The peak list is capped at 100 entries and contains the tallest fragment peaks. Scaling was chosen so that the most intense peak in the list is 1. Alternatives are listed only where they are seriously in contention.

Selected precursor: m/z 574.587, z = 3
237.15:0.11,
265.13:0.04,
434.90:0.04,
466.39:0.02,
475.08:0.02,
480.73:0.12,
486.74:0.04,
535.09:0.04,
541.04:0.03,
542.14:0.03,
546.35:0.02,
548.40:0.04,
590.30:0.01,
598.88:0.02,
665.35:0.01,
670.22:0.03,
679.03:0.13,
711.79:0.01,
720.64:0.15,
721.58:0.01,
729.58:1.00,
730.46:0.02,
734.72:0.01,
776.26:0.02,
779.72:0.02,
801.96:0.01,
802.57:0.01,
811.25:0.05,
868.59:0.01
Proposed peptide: TYTC[Carbamidomethyl]NVDH[Carbamidomethyl]KPSNTK
Conf.: 0.60
Other possibilities: TYTC[Carbamidomethyl]NVDHK[Carbamidomethyl]PSNTK [0.10]
Assigned peaks for the leading candidate: a2 at 237.15, b2 at 265.13, y7++ at 434.90, y12-H2O+++ at 480.73, y13+++ at 541.04, y5 at 546.35, y11++ at 679.03, y12-H2O++ at 720.64, y12++ at 729.58, y13++ at 811.25, y7 at 868.59

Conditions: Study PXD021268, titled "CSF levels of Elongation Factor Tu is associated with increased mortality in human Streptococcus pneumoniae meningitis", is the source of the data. The sample material stems from Homo sapiens. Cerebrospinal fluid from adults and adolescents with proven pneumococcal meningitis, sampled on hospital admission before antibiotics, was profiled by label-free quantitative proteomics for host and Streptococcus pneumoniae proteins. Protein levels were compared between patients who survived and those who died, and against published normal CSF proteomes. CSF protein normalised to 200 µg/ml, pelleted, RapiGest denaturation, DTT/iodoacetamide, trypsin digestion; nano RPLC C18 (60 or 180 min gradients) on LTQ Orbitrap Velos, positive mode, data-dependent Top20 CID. Experimental condition: material: cerebrospinal fluid; clinical group: pneumococcal meningitis; time: hospital admission, before antibiotics. Cleavage enzyme: trypsin. Fragmentation was carried out by CID. The fragment scans are low resolution (about ±0.5 m/z).